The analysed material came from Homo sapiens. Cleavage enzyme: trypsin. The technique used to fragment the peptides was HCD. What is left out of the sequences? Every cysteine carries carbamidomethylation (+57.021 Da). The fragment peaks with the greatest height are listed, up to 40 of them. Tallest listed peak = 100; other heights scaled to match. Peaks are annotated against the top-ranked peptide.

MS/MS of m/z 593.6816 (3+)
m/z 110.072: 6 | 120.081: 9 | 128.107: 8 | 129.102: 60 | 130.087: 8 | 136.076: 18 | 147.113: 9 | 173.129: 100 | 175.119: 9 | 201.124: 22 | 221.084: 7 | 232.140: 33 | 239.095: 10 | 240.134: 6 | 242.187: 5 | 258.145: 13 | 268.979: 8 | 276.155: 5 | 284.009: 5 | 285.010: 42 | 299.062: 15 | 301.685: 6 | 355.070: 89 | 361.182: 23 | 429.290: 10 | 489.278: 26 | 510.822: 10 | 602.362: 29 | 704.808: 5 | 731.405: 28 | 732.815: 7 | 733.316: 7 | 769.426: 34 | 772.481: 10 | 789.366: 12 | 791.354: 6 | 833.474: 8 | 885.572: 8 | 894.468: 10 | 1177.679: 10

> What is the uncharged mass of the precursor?
It comes to 1778.023 Da, via (m/z − 1.00728) × 3.

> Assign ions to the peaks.
175.119 y1+ +R, 232.140 y2+ +G, 361.182 y3+ +E, 489.278 y4+ +K, 602.362 y5+ +L, 301.685 y5++, 731.405 y6+ +E, 894.468 y7+ +Y, 769.426 y12++, 833.474 y13++ +K, 242.187 b2+ +LK, 772.481 b6+, 885.572 b7+ +L, 1177.679 b9+ +YE, 120.081 immonium F, 136.076 immonium Y

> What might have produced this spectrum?
LKFRLNLYELKEGR
Probability: 0.99

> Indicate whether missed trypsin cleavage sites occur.
It contains 3, located after K2, R4 and K11.